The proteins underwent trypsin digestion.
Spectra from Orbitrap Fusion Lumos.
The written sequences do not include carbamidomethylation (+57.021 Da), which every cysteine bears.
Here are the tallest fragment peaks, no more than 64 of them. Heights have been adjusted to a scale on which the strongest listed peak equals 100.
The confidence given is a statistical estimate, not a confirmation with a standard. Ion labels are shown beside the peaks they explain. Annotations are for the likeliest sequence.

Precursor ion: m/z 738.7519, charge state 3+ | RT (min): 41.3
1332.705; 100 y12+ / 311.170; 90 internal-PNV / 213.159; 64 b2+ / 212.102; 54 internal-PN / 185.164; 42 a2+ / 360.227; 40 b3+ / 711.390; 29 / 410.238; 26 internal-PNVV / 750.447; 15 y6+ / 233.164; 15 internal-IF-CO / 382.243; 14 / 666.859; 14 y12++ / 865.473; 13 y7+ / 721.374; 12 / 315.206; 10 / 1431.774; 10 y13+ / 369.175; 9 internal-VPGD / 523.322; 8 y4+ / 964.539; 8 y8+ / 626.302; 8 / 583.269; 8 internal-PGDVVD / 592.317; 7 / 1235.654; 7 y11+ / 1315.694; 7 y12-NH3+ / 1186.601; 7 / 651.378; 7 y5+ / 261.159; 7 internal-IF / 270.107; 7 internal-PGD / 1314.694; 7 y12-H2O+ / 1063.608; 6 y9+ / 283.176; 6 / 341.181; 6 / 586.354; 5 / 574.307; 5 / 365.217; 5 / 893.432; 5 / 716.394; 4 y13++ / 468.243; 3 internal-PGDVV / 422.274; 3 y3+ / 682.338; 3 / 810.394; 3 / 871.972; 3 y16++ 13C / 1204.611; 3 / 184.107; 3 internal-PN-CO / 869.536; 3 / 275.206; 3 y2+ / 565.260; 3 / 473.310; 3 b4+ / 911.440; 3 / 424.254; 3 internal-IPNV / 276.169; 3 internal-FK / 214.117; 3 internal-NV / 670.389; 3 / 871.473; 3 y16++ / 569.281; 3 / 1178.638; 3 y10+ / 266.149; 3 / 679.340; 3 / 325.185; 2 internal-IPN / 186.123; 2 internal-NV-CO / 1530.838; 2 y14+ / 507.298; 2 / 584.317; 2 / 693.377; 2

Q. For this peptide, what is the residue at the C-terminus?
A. Lysine (K)

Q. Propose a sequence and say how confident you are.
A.
  VIFIPNVVPGDVVDVQTFKK (almost certain, 99%)